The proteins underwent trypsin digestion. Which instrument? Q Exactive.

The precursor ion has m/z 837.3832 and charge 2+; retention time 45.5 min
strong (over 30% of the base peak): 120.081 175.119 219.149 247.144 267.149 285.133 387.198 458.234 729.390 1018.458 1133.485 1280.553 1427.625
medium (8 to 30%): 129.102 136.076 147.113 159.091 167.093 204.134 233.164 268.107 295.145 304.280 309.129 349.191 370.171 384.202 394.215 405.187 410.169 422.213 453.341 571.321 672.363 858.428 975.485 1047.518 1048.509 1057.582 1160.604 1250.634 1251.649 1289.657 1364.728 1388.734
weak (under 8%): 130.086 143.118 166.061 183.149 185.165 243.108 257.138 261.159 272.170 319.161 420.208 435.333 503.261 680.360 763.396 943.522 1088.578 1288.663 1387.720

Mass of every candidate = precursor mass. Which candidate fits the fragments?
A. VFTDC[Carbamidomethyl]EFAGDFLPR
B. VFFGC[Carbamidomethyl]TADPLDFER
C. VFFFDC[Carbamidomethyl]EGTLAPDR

VFFFDC[Carbamidomethyl]EGTLAPDR, candidate C. The number of matched b and y ions is 4 for A, 5 for B and 13 for C.

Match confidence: 0.99
Annotation:
120.08	F immonium
175.12	y1
219.15	a2
247.14	b2
267.15	internal FF-CO
295.15	internal FF
370.17	y3-NH3
387.20	y3
394.22	b3
410.17	internal FFD
458.23	y4
571.32	y5
672.36	y6
729.39	y7
858.43	y8
1018.46	y9
1133.49	y10
1280.55	y11
1427.63	y12
Probably co-isolated: FHVEALAELLESDAK [z=2] - y1 147.11, b2 285.13, b3 384.20, y4 420.21, y10 1088.58, y12 1288.66, y13 1387.72